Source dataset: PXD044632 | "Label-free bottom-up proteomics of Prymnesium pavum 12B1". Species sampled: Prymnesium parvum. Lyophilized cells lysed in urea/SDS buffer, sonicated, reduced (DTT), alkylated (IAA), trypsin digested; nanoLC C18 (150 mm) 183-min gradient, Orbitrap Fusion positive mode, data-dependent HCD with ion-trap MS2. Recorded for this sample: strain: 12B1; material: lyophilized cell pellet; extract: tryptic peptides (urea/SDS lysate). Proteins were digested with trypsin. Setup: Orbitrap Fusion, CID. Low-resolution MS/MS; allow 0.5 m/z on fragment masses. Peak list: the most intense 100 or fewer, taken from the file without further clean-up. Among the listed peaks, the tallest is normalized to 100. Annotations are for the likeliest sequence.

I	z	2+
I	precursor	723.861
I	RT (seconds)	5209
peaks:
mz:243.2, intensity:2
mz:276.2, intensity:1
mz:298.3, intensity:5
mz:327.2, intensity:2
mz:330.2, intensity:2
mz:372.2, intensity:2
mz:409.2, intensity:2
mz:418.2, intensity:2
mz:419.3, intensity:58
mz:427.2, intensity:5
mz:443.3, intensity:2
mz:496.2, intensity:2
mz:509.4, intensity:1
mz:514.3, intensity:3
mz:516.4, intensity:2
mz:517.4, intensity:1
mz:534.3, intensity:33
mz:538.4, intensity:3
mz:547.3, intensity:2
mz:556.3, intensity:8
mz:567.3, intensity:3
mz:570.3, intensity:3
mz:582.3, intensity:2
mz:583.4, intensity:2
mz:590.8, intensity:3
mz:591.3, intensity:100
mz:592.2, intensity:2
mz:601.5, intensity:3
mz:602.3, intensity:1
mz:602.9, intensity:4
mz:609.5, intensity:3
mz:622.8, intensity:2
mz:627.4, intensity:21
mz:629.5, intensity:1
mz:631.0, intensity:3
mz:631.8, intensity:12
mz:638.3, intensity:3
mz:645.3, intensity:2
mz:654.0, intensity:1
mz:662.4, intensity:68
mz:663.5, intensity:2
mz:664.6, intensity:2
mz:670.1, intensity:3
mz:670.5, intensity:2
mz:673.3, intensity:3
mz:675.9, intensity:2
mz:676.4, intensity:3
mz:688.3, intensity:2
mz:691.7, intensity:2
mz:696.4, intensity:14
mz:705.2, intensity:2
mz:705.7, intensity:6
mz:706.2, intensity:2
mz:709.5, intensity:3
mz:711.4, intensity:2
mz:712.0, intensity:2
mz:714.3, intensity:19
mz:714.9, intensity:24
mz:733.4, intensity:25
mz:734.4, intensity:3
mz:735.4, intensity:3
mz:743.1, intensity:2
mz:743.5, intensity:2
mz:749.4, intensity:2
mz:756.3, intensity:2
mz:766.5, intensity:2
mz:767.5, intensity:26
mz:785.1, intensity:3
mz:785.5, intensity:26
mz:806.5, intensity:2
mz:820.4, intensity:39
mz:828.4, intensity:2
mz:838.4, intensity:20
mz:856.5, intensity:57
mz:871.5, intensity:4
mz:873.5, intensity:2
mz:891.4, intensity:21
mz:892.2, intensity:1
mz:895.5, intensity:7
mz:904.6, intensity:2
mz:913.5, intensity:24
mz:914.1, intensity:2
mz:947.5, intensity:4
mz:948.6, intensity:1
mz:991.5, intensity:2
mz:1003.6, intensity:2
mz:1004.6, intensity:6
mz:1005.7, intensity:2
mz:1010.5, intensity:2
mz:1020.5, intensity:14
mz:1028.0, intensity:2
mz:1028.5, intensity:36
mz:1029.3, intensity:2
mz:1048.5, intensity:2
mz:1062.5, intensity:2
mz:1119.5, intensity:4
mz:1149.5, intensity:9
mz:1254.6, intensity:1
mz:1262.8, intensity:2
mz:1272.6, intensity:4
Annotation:
- y3, 419.3
- y4, 534.3
- y5, 591.3
- y6, 662.4
- y7, 733.4
- y8, 820.4
- y9, 891.4
- y10, 1020.5
- y11, 1149.5
- y12(2+), 631.8
- b3, 298.3
- b4, 427.2
- b5, 556.3
- b6, 627.4
- b7, 714.3
- b8, 785.5
- b9, 856.5
- b10, 913.5
- b11, 1028.5
- b13, 1272.6
- b5-H2O, 538.4
- b6-H2O, 609.5
- b7-H2O, 696.4
- b8-H2O, 767.5
- b9-H2O, 838.4
- b10-H2O, 895.5
- precursor-H2O(2+), 714.9
- y5 iso1, 592.2
- y6 iso1, 663.5
- y7 iso1, 734.4
- y9 iso1, 892.2
Proposed peptides:
1) ALLEEASAAGDPFR 99%
Modifications: none; Chemical formula: C63H99N17O22; Calculated mass: 1445.7151 Da; Explained intensity: 82%; Cleavages seen: 11 of 13; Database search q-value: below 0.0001; Measured neutral mass: 1445.707 Da